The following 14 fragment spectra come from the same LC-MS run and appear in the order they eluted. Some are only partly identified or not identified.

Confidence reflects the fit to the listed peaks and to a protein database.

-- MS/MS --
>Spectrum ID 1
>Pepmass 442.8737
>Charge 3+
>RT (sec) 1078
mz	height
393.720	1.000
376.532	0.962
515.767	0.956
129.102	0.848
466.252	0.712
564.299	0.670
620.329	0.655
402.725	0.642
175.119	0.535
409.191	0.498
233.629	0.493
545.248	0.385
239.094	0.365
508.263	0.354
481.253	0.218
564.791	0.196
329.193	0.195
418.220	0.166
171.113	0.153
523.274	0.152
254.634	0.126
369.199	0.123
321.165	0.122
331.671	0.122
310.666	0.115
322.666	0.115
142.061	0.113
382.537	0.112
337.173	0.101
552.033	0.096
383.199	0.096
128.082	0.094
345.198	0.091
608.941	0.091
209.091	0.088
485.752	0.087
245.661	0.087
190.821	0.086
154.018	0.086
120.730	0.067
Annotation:
175.119: y1
369.199: y3
466.252: y4
233.629: y4(2+)
523.274: y5
620.329: y6
310.666: y6(2+)
409.191: y11(3+)
515.767: y10-H3PO4(2+)
564.299: y11-H3PO4(2+)
171.113: a2
Peptide call: TPGRQS(+79.97)PGPGHR
P(correct): 99%
Runners-up: none found

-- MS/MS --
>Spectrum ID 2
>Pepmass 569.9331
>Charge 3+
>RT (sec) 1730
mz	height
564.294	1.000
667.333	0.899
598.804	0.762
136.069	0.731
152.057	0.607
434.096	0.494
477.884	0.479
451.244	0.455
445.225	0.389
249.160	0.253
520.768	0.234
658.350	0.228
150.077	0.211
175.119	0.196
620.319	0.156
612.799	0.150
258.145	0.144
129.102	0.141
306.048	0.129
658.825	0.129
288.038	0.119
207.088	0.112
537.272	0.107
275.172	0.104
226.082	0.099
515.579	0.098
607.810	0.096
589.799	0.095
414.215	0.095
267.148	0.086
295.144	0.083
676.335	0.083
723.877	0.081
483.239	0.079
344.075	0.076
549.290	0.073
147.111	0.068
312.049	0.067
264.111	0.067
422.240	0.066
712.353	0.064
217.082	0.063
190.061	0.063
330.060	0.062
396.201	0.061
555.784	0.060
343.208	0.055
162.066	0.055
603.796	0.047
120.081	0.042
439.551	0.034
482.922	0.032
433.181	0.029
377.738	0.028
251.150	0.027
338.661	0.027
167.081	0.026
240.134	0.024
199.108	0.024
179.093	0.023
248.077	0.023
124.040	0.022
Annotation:
175.119: y1
658.350: y6
451.244: y8(2+)
564.294: y10(2+)
477.884: y12(3+)
515.579: y13(3+)
414.215: b3
555.784: y10-NH3(2+)
598.804: y11-H3PO4(2+)
667.333: y12-H3PO4(2+)
723.877: y13-H3PO4(2+)
396.201: b3-H2O
483.239: b4-H3PO4
249.160: a2
537.272: p-H3PO4(3+)
217.082: internal ES
240.134: internal VTG-H2O
251.150: internal LH
258.145: internal VTG
Peptide call: YLHS(+79.97)PESRPVTGER
P(correct): 98%
Runners-up: none found

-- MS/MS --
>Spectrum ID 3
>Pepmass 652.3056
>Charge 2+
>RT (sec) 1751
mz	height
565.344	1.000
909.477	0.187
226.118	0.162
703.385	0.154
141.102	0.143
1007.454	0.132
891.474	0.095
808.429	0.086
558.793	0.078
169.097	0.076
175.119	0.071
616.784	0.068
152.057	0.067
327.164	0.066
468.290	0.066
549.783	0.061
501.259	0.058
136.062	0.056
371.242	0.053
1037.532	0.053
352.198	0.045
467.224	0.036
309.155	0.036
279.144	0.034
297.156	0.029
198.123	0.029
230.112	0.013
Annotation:
175.119: y1
371.242: y3
468.290: y4
565.344: y5
1007.454: y9
616.784: y11(2+)
169.097: b2
297.156: b3
808.429: y8-H3PO4
909.477: y9-H3PO4
1037.532: y10-H3PO4
279.144: b3-H2O
467.224: b5-H3PO4
141.102: a2
198.123: internal PQ-CO
226.118: internal PQ
230.112: internal QT
309.155: internal PQT-H2O
327.164: internal PQT
Peptide call: APQTS(+79.97)SSPPPVR
P(correct): 45%
Runners-up: APQTSSS(+79.97)PPPVR - 40%; APQTSS(+79.97)SPPPVR - 15%
The doubt is over which residue is modified.

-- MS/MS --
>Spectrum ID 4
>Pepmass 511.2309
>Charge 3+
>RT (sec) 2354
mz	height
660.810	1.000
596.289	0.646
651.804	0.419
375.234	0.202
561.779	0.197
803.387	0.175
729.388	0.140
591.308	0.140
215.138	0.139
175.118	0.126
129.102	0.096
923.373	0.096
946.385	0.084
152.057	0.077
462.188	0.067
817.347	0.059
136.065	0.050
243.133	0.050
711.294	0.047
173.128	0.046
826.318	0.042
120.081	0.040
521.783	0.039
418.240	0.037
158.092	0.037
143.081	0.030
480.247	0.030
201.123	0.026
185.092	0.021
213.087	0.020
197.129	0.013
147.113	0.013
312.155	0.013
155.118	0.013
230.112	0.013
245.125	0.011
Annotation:
175.118: y1
375.234: y3
591.308: y5
803.387: y7
480.247: y8(2+)
561.779: y9(2+)
243.133: b2
158.092: y1-NH3
245.125: y2-NH3
596.289: y10-H3PO4(2+)
660.810: y11-H3PO4(2+)
312.155: b3-H3PO4
462.188: b7-H2O(2+)
215.138: a2
173.128: internal LS-CO
185.092: internal PD-CO
201.123: internal LS
213.087: internal PD
Peptide call: LES(+79.97)YRPDTDLSR
P(correct): 99%
Runners-up: none found

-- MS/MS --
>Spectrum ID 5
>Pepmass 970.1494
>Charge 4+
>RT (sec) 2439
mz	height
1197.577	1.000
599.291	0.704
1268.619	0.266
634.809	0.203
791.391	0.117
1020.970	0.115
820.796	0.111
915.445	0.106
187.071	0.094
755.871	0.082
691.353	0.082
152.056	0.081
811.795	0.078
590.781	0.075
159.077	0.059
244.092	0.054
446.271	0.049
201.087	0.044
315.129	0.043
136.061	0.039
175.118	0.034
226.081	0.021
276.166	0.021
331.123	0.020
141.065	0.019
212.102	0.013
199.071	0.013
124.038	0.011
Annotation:
175.118: y1
276.166: y2
446.271: y4
915.445: y8
1197.577: y11
599.291: y11(2+)
1268.619: y12
634.809: y12(2+)
691.353: y13(2+)
755.871: y14(2+)
791.391: y15(2+)
1020.970: y19(2+)
187.071: b2
590.781: y11-NH3(2+)
820.796: b16-H3PO4(2+)
159.077: a2
201.087: internal EA
212.102: internal PN
226.081: internal EN-H2O
244.092: internal EN
315.129: internal NEA
331.123: internal NES
Peptide call: GEEDS(+79.97)ENESTHSGNNAVSENEAELAPNASNHMAVTR
P(correct): 25%
Runners-up: GEEDSENESTHS(+79.97)GNNAVSENEAELAPNASNHMAVTR - 25%; GEEDSENES(+79.97)THSGNNAVSENEAELAPNASNHMAVTR - 25%; GEEDSENEST(+79.97)HSGNNAVSENEAELAPNASNHMAVTR - 10%
The doubt is over which residue is modified.

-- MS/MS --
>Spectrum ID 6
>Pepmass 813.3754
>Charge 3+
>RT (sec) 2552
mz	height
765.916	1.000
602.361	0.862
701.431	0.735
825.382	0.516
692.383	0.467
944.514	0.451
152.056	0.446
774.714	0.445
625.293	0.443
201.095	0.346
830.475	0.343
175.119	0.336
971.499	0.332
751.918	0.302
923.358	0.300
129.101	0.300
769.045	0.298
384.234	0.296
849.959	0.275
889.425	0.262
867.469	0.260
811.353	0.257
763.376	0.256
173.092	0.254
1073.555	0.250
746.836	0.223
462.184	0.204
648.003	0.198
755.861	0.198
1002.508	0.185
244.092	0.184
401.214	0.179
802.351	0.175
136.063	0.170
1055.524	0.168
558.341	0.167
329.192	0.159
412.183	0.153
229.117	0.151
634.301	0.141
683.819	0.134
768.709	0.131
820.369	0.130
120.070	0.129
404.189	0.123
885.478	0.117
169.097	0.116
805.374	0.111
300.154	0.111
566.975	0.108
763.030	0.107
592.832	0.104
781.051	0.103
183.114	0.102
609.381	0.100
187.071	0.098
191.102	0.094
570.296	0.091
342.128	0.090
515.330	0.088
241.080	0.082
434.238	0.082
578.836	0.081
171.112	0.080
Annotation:
175.119: y1
515.330: y4
602.361: y5
701.431: y6
830.475: y7
944.514: y8
1073.555: y9
384.234: b3
609.381: b5
867.469: b7
434.238: b7(2+)
634.301: b11-H3PO4(2+)
820.369: b14-H3PO4(2+)
Peptide call: VQRPKEES(+79.97)SEDENEVSNILR
P(correct): 55%
Runners-up: VQRPKEESS(+79.97)EDENEVSNILR - 45%
The doubt is over which residue is modified.

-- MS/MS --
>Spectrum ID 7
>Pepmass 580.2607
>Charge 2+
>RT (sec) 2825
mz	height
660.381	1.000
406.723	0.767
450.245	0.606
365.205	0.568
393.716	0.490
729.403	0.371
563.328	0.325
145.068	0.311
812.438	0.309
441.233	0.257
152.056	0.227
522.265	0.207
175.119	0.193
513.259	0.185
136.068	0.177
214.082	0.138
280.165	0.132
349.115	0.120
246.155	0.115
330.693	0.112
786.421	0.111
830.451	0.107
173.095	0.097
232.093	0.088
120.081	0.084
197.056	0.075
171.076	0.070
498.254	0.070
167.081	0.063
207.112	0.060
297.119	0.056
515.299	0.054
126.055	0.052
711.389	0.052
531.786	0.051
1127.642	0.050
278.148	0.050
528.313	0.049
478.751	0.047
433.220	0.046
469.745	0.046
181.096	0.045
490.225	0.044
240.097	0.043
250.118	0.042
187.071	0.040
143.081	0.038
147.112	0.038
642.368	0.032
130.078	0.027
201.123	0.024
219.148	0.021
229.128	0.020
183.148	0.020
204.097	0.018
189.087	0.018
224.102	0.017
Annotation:
175.119: y1
246.155: y2
450.245: y4
563.328: y5
660.381: y6
330.693: y6(2+)
232.093: b3
229.128: y2-NH3
433.220: y4-NH3
729.403: y7-H3PO4
365.205: y7-H3PO4(2+)
830.451: y8-H3PO4
214.082: b3-H2O
204.097: a3
171.076: internal ST-H2O
189.087: internal ST
120.081: Imm-F
Peptide call: SGSTS(+79.97)PLGFAR
P(correct): 99%
Runners-up: none found

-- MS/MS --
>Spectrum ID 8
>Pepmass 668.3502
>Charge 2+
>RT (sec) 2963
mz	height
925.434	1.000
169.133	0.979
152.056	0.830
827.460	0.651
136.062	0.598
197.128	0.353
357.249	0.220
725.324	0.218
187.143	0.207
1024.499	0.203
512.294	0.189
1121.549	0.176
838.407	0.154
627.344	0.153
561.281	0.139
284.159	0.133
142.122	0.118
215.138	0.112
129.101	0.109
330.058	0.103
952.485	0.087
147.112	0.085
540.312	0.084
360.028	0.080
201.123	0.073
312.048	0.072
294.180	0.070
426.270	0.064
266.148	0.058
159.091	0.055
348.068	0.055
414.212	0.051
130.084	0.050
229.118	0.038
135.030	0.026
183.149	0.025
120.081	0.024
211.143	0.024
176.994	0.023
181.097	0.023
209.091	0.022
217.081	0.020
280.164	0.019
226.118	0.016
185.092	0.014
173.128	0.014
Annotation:
147.112: y1
357.249: y3
725.324: y6
838.407: y7
925.434: y8
1024.499: y9
1121.549: y10
561.281: y10(2+)
215.138: b2
129.101: y1-H2O
130.084: y1-NH3
426.270: y4-H3PO4
540.312: y5-H3PO4
627.344: y6-H3PO4
827.460: y8-H3PO4
512.294: y10-H3PO4(2+)
197.128: b2-H2O
294.180: b3-H2O
187.143: a2
173.128: internal SL-CO
183.149: internal PI-CO
201.123: internal SL
211.143: internal PI
266.148: internal PVS-H2O
284.159: internal PVS
Peptide call: LTPVSLSNS(+79.97)PIK
P(correct): 99%
Runners-up: none found

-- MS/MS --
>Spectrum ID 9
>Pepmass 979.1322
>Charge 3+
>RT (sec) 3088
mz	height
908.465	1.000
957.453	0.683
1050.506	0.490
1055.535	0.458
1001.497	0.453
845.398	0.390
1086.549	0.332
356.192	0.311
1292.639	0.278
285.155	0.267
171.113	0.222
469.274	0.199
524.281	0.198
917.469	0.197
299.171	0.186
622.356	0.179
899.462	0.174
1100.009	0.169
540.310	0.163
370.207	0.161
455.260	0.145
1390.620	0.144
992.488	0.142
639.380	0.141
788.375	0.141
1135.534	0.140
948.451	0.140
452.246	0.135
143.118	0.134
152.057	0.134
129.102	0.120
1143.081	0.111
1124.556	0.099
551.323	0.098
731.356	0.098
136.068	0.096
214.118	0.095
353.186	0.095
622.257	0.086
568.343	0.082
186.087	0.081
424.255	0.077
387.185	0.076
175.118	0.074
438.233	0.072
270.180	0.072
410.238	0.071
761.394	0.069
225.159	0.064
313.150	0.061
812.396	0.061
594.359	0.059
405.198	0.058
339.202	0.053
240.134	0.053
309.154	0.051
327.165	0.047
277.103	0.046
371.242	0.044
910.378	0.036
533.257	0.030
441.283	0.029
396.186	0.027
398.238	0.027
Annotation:
405.198: y3
533.257: y4
731.356: y6
788.375: y7
845.398: y8
1055.535: y10
1390.620: y13
171.113: b2
270.180: b3
455.260: b5
568.343: b6
639.380: b7
129.102: y1-H2O
387.185: y3-H2O
1124.556: y11-H3PO4
1292.639: y13-H3PO4
957.453: y19-H3PO4(2+)
1100.009: y22-H3PO4(2+)
1135.534: y23-H3PO4(2+)
438.233: b5-NH3
551.323: b6-NH3
622.356: b7-NH3
143.118: a2
186.087: internal NA
214.118: internal VN
285.155: internal AVN
299.171: internal NAL
309.154: internal PTQ-H2O
313.150: internal GGPT
327.165: internal PTQ
356.192: internal AVNA
370.207: internal NALA
398.238: internal VNAL
622.257: internal PGTAS(+79.97)K
Peptide call: VAVNALAVGEPGTAS(+79.97)KPAS(+79.97)PIGGPTQEEK
P(correct): 65%
Runners-up: VAVNALAVGEPGT(+79.97)ASKPAS(+79.97)PIGGPTQEEK - 30%
The doubt is over which residue is modified.

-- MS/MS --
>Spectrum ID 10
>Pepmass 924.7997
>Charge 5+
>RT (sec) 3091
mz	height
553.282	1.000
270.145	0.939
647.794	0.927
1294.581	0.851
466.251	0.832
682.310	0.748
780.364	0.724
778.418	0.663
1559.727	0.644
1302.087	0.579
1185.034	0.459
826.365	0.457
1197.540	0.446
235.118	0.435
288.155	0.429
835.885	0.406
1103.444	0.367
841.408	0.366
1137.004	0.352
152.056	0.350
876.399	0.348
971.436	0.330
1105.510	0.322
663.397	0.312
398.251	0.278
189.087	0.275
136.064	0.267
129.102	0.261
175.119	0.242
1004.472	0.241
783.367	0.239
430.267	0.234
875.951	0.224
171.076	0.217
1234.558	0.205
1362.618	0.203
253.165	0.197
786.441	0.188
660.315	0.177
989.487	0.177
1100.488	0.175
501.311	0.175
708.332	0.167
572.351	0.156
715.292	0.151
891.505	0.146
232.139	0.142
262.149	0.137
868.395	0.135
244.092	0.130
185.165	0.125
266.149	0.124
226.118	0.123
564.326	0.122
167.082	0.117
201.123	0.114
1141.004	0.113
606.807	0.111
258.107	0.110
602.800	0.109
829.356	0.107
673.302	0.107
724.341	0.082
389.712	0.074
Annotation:
175.119: y1
232.139: y2
466.251: y4
841.408: y7
1004.472: y8
1105.510: y9
1234.558: y10
1362.618: y11
826.365: y14(2+)
1185.034: y21(2+)
1302.087: y23(2+)
868.395: y23(3+)
398.251: b3
876.399: b7
989.487: b8
673.302: y11-NH3(2+)
253.165: b2-NH3
564.326: b5-H3PO4
663.397: b6-H3PO4
778.418: b7-H3PO4
389.712: b7-H3PO4(2+)
891.505: b8-H3PO4
Peptide call: IRQPS(+79.97)VDLTDDDQTS(+79.97)SVPHSAISDIMSSDQETYSC(+57.02)KPHGR
P(correct): 35%
Runners-up: IRQPS(+79.97)VDLTDDDQTSS(+79.97)VPHSAISDIMSSDQETYSC(+57.02)KPHGR - 20%; IRQPS(+79.97)VDLTDDDQT(+79.97)SSVPHSAISDIMSSDQETYSC(+57.02)KPHGR - 20%; IRQPS(+79.97)VDLT(+79.97)DDDQTSSVPHSAISDIMSSDQETYSC(+57.02)KPHGR - 10%
The doubt is over which residue is modified.

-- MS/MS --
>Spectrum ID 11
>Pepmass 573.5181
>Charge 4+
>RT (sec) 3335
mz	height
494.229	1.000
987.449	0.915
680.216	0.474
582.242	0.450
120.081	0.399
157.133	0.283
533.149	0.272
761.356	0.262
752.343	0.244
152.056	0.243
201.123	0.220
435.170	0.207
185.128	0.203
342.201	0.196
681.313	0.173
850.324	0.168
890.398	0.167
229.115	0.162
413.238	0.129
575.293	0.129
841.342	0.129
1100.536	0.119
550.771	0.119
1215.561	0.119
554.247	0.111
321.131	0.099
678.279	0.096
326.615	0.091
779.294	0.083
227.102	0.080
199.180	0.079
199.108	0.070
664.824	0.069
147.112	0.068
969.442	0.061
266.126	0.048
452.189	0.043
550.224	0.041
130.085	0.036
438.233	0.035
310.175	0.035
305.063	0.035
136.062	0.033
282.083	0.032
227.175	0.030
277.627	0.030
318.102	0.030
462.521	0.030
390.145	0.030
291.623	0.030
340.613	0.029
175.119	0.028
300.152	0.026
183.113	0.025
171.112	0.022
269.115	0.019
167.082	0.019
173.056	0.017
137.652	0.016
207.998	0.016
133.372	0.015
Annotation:
147.112: y1
310.175: y2
438.233: y3
575.293: y4
761.356: y6
890.398: y7
987.449: y8
494.229: y8(2+)
1100.536: y9
550.771: y9(2+)
1215.561: y10
664.824: y11(2+)
305.063: b2
533.149: b4
680.216: b5
340.613: b5(2+)
779.294: b6
390.145: b6(2+)
850.324: b7
130.085: y1-NH3
969.442: y8-H2O
321.131: b3-H3PO4
435.170: b4-H3PO4
582.242: b5-H3PO4
291.623: b5-H3PO4(2+)
681.313: b6-H3PO4
752.343: b7-H3PO4
157.133: internal AI-CO
171.112: internal VA
185.128: internal AI
199.108: internal PE-CO
199.180: internal IL-CO
227.102: internal PE
227.175: internal IL
266.126: internal HQ
342.201: internal ILD
413.238: internal AILD
452.189: internal GEHQ
550.224: internal PEGEH
678.279: internal PEGEHQ
120.081: Imm-F
Peptide call: S(+79.97)HNNFVAILDLPEGEHQYK
P(correct): 99%
Runners-up: none found

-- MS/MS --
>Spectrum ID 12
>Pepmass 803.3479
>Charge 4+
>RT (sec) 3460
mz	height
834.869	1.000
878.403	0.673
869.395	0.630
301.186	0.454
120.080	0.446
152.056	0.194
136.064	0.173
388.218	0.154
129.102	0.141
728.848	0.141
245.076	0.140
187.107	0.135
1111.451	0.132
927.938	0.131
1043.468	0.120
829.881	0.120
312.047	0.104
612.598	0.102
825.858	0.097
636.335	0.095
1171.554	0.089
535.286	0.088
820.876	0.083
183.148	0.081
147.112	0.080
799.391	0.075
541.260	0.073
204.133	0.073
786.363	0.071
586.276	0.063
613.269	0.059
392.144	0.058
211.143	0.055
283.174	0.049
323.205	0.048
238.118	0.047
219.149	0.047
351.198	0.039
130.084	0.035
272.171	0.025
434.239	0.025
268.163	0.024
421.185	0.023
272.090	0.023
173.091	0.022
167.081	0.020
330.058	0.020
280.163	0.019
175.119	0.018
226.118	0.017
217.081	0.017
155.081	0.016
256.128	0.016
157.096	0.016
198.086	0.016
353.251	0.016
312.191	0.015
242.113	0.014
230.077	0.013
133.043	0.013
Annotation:
147.112: y1
204.133: y2
301.186: y3
388.218: y4
535.286: y5
636.335: y6
799.391: y7
1043.468: y9
1171.554: y10
728.848: y13(2+)
786.363: y14(2+)
829.881: y15(2+)
878.403: y16(2+)
927.938: y17(2+)
129.102: y1-H2O
130.084: y1-NH3
187.107: y2-NH3
283.174: y3-H2O
820.876: y15-H2O(2+)
869.395: y16-H2O(2+)
238.118: b3-H3PO4
351.198: b4-H3PO4
1111.451: b11-H3PO4
155.081: internal PG
183.148: internal PI-CO
211.143: internal PI
217.081: internal ED-CO
230.077: internal ND
242.113: internal SPG
245.076: internal ED
312.191: internal PIT
392.144: internal DEF
541.260: internal PITND
120.080: Imm-F
Peptide call: AS(+79.97)PITNDGEDEFVPSDGLDKDEYTFSPGK
P(correct): 60%
Runners-up: ASPIT(+79.97)NDGEDEFVPSDGLDKDEYTFSPGK - 35%
The doubt is over which residue is modified.

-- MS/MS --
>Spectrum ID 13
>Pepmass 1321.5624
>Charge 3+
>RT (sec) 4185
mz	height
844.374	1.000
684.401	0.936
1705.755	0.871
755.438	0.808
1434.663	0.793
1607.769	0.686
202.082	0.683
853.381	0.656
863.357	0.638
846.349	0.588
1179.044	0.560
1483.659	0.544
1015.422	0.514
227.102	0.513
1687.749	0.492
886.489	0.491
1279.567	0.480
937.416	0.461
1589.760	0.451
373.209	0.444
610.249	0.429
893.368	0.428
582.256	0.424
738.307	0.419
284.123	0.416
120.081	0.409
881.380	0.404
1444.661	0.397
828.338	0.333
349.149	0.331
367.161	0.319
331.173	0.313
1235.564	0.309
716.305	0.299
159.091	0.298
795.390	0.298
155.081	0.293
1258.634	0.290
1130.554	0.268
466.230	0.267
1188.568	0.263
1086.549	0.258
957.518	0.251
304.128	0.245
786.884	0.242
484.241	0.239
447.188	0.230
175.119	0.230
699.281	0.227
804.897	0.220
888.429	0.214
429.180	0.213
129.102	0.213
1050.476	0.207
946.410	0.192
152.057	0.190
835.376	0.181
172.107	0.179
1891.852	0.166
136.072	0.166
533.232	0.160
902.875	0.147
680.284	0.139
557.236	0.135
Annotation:
373.209: y3
738.307: y6
202.082: b2
349.149: b3
881.380: b9
129.102: y1-H2O
1705.755: y15-H3PO4
853.381: y15-H3PO4(2+)
893.368: y15-H2O(2+)
1891.852: y16-H3PO4
716.305: b8-H2O
863.357: b9-H2O
284.123: internal PAD
429.180: internal PAME
447.188: internal PEYG
484.241: internal PADTV
557.236: internal PAMEQ
610.249: internal PEYGY
120.081: Imm-F
159.091: Imm-W
Peptide call: SNFSSGPGFPEYGYPADTVWPAMEQVS(+79.97)SRPTS(+79.97)PEK
P(correct): 35%
Runners-up: SNFSSGPGFPEYGYPADTVWPAMEQVSS(+79.97)RPTS(+79.97)PEK - 20%
The doubt is over which residue is modified.

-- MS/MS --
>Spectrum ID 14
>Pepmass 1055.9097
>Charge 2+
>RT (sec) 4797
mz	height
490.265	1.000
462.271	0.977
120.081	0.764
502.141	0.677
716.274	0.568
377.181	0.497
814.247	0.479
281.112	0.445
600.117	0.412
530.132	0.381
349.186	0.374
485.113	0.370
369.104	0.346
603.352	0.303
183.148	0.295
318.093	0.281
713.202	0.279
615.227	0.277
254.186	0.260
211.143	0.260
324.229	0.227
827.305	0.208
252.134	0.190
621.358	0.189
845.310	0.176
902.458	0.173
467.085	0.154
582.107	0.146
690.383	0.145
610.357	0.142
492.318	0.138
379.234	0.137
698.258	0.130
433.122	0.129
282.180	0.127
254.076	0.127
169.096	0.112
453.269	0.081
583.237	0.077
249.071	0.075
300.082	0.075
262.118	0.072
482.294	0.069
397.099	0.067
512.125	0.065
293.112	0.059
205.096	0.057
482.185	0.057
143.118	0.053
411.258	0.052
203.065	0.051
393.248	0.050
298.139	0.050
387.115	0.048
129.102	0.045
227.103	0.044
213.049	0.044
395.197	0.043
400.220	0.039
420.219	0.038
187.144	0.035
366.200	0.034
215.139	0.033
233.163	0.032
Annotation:
249.071: y2
227.103: b2
298.139: b3
395.197: b4
621.358: b6
318.093: y3-H3PO4
433.122: y4-H3PO4
600.117: y5-H3PO4
713.202: y6-H3PO4
814.247: y7-H3PO4
377.181: b4-H2O
490.265: b5-H2O
603.352: b6-H2O
690.383: b7-H2O
282.180: internal APL
324.229: internal PLL
379.234: internal PAPL
400.220: internal LSAQ
411.258: internal PLLS
482.294: internal PLLSA
492.318: internal PAPLL
610.357: internal PLLSAQ
Peptide call: EPAPLLSAQYETLS(+79.97)DS(+79.97)DD
P(correct): 70%
Runners-up: EPAPLLS(+79.97)AQYETLSDS(+79.97)DD - 20%; EPAPLLSAQYET(+79.97)LSDS(+79.97)DD - 5%
The doubt is over which residue is modified.

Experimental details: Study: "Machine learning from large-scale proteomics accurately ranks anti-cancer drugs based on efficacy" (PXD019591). Sample source (organism): Homo sapiens. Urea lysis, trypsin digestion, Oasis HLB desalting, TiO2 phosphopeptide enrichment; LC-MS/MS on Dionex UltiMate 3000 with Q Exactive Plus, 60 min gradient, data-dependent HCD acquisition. Cleaved with trypsin. Which instrument? Q Exactive Plus.